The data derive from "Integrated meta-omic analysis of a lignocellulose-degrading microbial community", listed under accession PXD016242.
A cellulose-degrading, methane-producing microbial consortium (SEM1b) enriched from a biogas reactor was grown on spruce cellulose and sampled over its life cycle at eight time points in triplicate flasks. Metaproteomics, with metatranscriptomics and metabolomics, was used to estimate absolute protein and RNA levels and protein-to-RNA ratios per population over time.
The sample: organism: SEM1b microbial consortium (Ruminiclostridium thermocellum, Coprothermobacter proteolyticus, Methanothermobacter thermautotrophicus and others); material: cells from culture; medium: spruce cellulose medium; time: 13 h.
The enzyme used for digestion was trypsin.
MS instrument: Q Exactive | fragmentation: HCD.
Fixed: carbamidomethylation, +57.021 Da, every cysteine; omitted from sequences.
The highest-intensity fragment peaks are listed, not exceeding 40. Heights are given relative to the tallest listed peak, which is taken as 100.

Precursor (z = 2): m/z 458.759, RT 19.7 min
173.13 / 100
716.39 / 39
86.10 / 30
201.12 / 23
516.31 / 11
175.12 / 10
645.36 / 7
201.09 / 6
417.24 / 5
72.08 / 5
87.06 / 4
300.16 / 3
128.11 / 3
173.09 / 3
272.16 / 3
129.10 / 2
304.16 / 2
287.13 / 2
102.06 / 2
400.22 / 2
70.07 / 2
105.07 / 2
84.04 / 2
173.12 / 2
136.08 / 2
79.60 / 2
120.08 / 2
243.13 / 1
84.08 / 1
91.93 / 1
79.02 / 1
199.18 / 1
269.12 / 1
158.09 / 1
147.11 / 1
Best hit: SIAEVLER - firm
Chemical formula: C39H69N11O14 | Calculated mass: 915.5025 Da | Explained intensity: 91% | Bonds covered: 6 of 7 | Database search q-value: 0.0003 | Protein match: Cell shape-determining protein MreB (mreB, A0A842YPQ8) | Location: 278-285 | Organism: Methanothermobacter thermautotrophicus | Residues the ladder does not order: S1-I2
Interpreted peaks:
173.13 / 100 (a(2))
716.39 / 39 (y(6))
86.10 / 30 (imm(L/I))
201.12 / 23 (b(2))
516.31 / 11 (y(4))
175.12 / 10 (y(1))
645.36 / 7 (y(5))
201.09 / 6 (int. AE)
417.24 / 5 (y(3))
72.08 / 5 (imm(V))
87.06 / 4 (?)
300.16 / 3 (int. AEV)
128.11 / 3 (?)
173.09 / 3 (int. AE-CO)
272.16 / 3 (b(3))
129.10 / 2 (?)
304.16 / 2 (y(2))
287.13 / 2 (y(2)-NH3)
102.06 / 2 (imm(E))
400.22 / 2 (y(3)-NH3)
70.07 / 2 (?)
105.07 / 2 (?)
84.04 / 2 (imm(E-H2O))
173.12 / 2 (?)
136.08 / 2 (?)
79.60 / 2 (?)
120.08 / 2 (?)
243.13 / 1 (int. LE)
84.08 / 1 (?)
91.93 / 1 (?)
79.02 / 1 (?)
199.18 / 1 (?)
269.12 / 1 (?)
158.09 / 1 (y(1)-NH3)
147.11 / 1 (?)